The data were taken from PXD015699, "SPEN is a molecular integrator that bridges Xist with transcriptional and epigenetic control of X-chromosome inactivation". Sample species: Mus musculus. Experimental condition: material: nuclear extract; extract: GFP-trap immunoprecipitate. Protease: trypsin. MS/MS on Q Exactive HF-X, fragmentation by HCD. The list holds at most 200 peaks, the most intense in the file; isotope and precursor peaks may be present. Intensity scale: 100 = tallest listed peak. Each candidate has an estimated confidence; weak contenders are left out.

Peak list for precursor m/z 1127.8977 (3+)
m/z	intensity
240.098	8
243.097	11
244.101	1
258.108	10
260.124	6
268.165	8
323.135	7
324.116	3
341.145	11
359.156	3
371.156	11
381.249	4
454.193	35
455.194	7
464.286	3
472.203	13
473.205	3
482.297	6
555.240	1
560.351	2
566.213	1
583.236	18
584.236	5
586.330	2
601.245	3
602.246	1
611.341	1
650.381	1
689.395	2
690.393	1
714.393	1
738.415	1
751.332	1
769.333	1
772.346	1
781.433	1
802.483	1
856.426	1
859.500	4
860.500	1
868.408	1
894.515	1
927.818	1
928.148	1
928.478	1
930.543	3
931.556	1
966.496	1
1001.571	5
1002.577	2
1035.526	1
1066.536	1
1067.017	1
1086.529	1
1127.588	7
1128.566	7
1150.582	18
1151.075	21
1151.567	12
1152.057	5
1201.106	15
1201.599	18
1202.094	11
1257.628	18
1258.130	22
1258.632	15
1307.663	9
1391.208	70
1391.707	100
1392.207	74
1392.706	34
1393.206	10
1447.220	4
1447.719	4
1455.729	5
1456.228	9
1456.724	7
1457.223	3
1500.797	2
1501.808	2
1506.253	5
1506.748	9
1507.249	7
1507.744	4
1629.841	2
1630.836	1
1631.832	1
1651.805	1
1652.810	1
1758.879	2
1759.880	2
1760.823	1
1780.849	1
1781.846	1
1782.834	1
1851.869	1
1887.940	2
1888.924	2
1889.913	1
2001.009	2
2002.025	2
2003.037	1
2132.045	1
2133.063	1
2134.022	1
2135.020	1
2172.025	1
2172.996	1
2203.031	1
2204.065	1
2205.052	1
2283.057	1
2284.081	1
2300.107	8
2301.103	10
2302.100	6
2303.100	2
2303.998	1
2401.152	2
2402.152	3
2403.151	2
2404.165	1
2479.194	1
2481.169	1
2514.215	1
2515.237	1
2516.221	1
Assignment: [Acetyl]-AEQTEPAVITPAMLEEEEQLEAAGLEKERK (firm)
Molecular formula: C144H237N37O54S; Precursor error: +1.6 ppm; Share of listed intensity explained: 89%; Backbone bonds with an ion: 20 of 29; Source protein: Lymphocyte-specific helicase (Hells, Q60848); Species: Mus musculus
Ion assignments: 1391.707 y25++ 13C, 1392.207 y25++ 13C2, 1391.208 y25++, 454.193 b4-H2O, 1392.706 y25++ 13C3, 1258.130 y22++ 13C, 1151.075 y20++ 13C, 583.236 b5-H2O, 1201.599 y21++ 13C, 1257.628 y22++, 1150.582 y20++, 1258.632 y22++ 13C2, 1201.106 y21++, 472.203 b4, 1151.567 y20++ 13C2, 341.145 internal-EQT-H2O, 1202.094 y21++ 13C2, 243.097 b2, 371.156 b3, 2301.103 y20 13C, 258.108 internal-EQ, 1456.228 y26++ 13C, 1506.748 y27++ 13C, 2300.107 y20, 268.165 internal-PAV, 240.098 internal-EQ-H2O, 455.194 b4-H2O 13C, 1507.249 y27++ 13C2, 1456.724 y26++ 13C2, 2302.100 y20 13C2, 482.297 internal-PAVIT, 1455.729 y26++, 1506.253 y27++, 1001.571 y9, 584.236 b5-H2O 13C, 381.249 internal-PAVI, 1447.220 y26-NH3++, 1507.744 y27++ 13C3, 1447.719 y26-NH3++ 13C, 859.500 y7, 1457.223 y26++ 13C3, 2402.152 y21 13C, 359.156 internal-EQT, 601.245 b5, 930.543 y8, 473.205 b4 13C, 1887.940 y16, 2303.100 y20 13C3, 2401.152 y21, 560.351 y4, 1002.577 y9 13C, 1758.879 y15, 2001.009 y17, 1759.880 y15 13C, 1629.841 y14, 2403.151 y21 13C2, 2002.025 y17 13C, 1500.797 y13, 689.395 y5, 1501.808 y13 13C, 860.500 y7 13C, 1630.836 y14 13C, 244.101 b2 13C, 2132.045 y18, 2003.037 y17 13C2, 1066.536 y18++, 2133.063 y18 13C, 802.483 y6, 868.408 b8, 2404.165 y21 13C3, 690.393 y5 13C, 751.332 b7-H2O, 1631.832 y14 13C2, 602.246 b5 13C, 769.333 b7